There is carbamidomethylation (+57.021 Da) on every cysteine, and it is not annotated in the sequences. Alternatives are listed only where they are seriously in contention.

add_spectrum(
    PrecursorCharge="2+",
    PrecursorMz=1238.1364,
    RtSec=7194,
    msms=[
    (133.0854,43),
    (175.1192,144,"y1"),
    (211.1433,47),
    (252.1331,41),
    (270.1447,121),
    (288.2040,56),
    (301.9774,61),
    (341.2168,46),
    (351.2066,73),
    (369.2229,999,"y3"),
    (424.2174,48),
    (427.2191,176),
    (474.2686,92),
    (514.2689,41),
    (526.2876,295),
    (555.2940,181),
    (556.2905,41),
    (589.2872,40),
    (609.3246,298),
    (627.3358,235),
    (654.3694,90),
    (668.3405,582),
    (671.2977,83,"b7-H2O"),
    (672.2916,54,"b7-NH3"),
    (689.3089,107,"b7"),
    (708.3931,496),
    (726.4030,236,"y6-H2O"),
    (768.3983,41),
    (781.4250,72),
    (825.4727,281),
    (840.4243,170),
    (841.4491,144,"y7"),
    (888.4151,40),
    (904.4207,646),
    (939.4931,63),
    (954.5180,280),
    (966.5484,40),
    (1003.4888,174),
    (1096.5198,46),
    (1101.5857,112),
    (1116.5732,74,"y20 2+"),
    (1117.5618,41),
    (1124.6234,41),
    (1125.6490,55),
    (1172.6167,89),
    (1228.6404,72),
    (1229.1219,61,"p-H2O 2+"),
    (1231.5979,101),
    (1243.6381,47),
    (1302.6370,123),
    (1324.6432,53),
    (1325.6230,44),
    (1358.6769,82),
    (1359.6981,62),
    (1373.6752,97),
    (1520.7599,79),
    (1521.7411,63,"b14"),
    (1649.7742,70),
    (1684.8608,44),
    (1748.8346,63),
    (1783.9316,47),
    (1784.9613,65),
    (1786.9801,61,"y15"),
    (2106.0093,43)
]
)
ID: DKESAGTPW[Trp->Kynurenin]EFVGLLPLFDPPR
Estimated probability: 35%
Other contenders: PTEVVTVHNAPTHLMSLDTREK, 5%
Different peptides fit this precursor.
Precursor neutral mass: 2474.258 Da

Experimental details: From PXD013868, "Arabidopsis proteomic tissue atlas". Organism of origin: Arabidopsis thaliana. Sample details: strain: Columbia-0; genotype: wild type. Digestion protease: trypsin. Spectra were recorded on Q Exactive HF using HCD fragmentation.